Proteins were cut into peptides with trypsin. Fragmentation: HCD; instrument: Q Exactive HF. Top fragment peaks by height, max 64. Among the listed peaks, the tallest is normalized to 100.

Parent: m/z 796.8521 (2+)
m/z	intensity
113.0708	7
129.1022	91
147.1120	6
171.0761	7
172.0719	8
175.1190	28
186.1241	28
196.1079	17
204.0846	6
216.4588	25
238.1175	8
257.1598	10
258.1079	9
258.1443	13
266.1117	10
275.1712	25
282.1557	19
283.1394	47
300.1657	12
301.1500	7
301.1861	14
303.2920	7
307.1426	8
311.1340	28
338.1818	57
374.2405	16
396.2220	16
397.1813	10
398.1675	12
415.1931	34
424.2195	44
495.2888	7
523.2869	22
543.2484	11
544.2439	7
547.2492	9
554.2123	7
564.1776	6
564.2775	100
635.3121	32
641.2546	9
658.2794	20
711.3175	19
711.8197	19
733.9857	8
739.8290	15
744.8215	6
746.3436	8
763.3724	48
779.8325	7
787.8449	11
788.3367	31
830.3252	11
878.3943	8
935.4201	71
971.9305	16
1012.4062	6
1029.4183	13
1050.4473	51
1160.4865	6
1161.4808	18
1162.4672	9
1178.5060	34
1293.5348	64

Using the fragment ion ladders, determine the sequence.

Converting the precursor at m/z 796.8521 (2+) to neutral mass gives 1591.690 Da.

y series read C-terminus first; origin at water plus a proton (19.018):
y1 175.1190: +156.1012 = R
y2 338.1818: +163.0628 = Y
y4 564.2775: +226.0957 = a mass that would fit E + P
y5 635.3121: +71.0346 = A
y6 763.3724: +128.0603 = Q
y7 878.3943: +115.0219 = D
y8 935.4201: +57.0258 = G
y9 1050.4473: +115.0272 = D
y10 1178.5060: +128.0587 = Q
y11 1293.5348: +115.0288 = D
From the final y ion to the whole peptide (MH+): 299.16 = a mass that would fit L/I + W

b series from the N-terminal end, starting value H+ (1.007):
b2 172.0719: +171.0646 = a mass that would fit G + N
b3 300.1657: +128.0938 = K
b4 415.1931: +115.0274 = D
b5 543.2484: +128.0553 = Q
b6 658.2794: +115.0310 = D
b8 830.3252: +172.0458 = a mass that would fit D + G
b10 1029.4183: +199.0931 = a mass that would fit A + Q

So far the sequence reads [gap 171.0646]KDQDGDQA[gap 226.0957]YR, with masses in place of the unread parts.

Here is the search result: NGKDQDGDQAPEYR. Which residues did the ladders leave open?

171.0646: NG, 171.064 by calculation
226.0957: PE, 226.095 by calculation
Total: 1591.686 Da calculated, 1591.690 Da from the precursor.

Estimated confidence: very strong, 99%
Interpreted peaks:
b2	172.0719
y1	175.1190
GK internal	186.1241
b3-18	282.1557
b3-17	283.1394
b3	300.1657
GKD internal	301.1500
y2	338.1818
b4-18	397.1813
b4-17	398.1675
b4	415.1931
b5	543.2484
y4-17	547.2492
y4	564.2775
y5	635.3121
b6-17	641.2546
b6	658.2794
y12^2	711.3175
y12^2+i	711.8197
y13^2	739.8290
y6-17	746.3436
y6	763.3724
prec-18^2	787.8449
prec-17^2	788.3367
b8	830.3252
y7	878.3943
y8	935.4201
b10	1029.4183
y9	1050.4473
y10-18	1160.4865
y10-17	1161.4808
y10	1178.5060
y11	1293.5348